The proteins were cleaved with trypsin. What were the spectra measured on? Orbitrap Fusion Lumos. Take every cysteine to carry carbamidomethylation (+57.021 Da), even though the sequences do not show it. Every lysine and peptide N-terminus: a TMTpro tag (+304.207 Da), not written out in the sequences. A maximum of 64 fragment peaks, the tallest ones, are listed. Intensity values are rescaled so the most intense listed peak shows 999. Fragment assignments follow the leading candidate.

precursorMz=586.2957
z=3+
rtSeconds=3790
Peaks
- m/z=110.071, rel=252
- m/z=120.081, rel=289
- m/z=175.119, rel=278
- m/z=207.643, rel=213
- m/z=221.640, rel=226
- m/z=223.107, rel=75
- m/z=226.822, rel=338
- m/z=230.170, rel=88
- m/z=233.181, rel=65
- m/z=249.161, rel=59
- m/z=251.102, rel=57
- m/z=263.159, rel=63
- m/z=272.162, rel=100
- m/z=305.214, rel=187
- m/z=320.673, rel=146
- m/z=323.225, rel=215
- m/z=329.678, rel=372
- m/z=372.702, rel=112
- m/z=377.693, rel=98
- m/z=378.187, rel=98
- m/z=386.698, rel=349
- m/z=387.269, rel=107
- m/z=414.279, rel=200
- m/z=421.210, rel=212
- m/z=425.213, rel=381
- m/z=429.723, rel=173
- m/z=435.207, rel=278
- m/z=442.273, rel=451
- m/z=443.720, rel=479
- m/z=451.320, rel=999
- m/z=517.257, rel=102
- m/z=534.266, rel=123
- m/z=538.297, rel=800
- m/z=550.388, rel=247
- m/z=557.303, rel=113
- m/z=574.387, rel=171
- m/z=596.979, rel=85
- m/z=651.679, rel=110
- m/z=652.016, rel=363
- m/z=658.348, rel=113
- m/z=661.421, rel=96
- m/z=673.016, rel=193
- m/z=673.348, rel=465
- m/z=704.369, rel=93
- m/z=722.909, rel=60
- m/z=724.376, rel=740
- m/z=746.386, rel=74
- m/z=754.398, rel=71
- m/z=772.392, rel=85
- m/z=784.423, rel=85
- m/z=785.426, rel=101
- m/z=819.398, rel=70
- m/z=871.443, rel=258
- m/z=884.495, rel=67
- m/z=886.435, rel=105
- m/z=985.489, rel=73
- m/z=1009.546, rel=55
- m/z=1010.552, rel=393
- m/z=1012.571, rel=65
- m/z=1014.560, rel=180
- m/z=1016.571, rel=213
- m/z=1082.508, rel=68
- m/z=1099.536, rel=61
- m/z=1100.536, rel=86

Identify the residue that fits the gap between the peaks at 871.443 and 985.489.
The gap is 114.046, which matches asparagine (N), residue mass 114.043.

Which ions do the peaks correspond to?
{"110.071": "imm. H", "120.081": "imm. F", "175.119": "y1", "221.640": "b1^2", "223.107": "internal-SY-CO", "251.102": "internal-SY", "263.159": "b2-H2O^2", "272.162": "b2^2", "305.214": "whole tag", "320.673": "b3-H2O^2", "329.678": "b3^2", "377.693": "b4-H2O^2", "378.187": "b4-NH3^2", "386.698": "b4^2", "414.279": "a1", "425.213": "y3", "435.207": "b5-NH3^2", "442.273": "b1", "443.720": "b5^2", "517.257": "b6^2", "538.297": "y4", "658.348": "b3", "724.376": "y5", "772.392": "b4", "871.443": "y6", "886.435": "b5", "985.489": "y7", "1082.508": "y8-NH3", "1099.536": "y8"}

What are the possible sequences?
1. HTDNNFWLSYR [99%]